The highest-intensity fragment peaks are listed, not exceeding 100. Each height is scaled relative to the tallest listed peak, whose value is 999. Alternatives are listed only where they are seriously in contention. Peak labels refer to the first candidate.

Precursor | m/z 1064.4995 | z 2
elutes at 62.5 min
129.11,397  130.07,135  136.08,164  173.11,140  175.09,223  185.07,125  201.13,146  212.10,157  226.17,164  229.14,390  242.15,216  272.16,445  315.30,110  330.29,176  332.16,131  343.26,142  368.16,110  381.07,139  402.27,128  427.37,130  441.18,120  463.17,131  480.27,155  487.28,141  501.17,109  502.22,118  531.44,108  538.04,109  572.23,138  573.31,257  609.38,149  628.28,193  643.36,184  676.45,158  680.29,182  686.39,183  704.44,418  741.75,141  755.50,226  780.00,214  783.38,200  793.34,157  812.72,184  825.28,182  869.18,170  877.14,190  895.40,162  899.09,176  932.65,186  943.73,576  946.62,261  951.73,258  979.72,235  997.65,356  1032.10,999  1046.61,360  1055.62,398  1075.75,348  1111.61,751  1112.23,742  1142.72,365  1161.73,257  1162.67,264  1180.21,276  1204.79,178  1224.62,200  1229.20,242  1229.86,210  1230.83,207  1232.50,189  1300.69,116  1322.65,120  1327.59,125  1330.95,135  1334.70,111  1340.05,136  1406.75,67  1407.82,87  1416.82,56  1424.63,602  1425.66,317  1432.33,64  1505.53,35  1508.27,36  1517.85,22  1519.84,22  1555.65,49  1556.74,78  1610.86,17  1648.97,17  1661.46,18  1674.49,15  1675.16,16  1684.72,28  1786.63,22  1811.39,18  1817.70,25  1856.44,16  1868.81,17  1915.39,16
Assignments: 175.09 [y1]; 480.27 [y4]; 609.38 [y5]; 680.29 [y6]; 793.34 [y7]; 1327.59 [y11]; 1424.63 [y12]; 1555.65 [y13]; 1684.72 [y14]; 943.73 [y16++]; 242.15 [b2]; 343.26 [b3]; 573.31 [b5]; 704.44 [b6]; 1519.84 [b13]; 463.17 [y4-NH3]; 1406.75 [y12-H2O]; 1868.81 [y16-H2O]; 427.37 [b4-NH3]; 686.39 [b6-H2O]; 783.38 [b7-H2O]; 315.30 [a3]; 676.45 [a6]; 1055.62 [precursor-H2O++]; 1425.66 [y12 13C]
Proposed peptide: KLTTEMPEEFEIAESMSR, probability 0.99
Modifications: none
Calculated monoisotopic mass: 2126.9864 Da
Precursor error: -0.9 ppm
Explained intensity: 27%
Bond coverage: 11 of 17
From protein: Tight junction protein ZO-3 (Tjp3, Q9QXY1)
Residues: 627-644
Neutral mass: 2126.984 Da
Order taken from the database: K1-L2, E8-E11, S15-S17

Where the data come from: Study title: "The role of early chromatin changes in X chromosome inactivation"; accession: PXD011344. Sample source (organism): Mus musculus. The sample: strain: TX1072 female embryonic stem cell line or derived clone; material: embryonic stem cell nuclear extract; extract: anti-FLAG immunoprecipitation, on-bead digest. The protein sample was treated with trypsin for digestion. Fragment spectra were generated by HCD and measured on Orbitrap Fusion. Fragment masses are of low resolution, good to about 0.5 m/z.